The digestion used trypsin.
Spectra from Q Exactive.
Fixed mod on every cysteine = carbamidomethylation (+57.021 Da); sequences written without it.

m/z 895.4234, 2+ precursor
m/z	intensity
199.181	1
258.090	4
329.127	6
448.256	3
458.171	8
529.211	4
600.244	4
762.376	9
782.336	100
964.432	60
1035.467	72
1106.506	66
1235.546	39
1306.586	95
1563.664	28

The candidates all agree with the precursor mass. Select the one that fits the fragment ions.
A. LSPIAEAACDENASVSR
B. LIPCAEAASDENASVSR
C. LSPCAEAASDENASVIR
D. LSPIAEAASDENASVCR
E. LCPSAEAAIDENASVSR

Choice B (LIPCAEAASDENASVSR).

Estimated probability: 99%
Annotation:
448.256,y4
762.376,y7
964.432,y9
1035.467,y10
1106.506,y11
1235.546,y12
1306.586,y13
1563.664,y15
782.336,y15++
199.181,a2
258.090,int. PC
329.127,int. PCA
458.171,int. PCAE
600.244,int. PCAEAA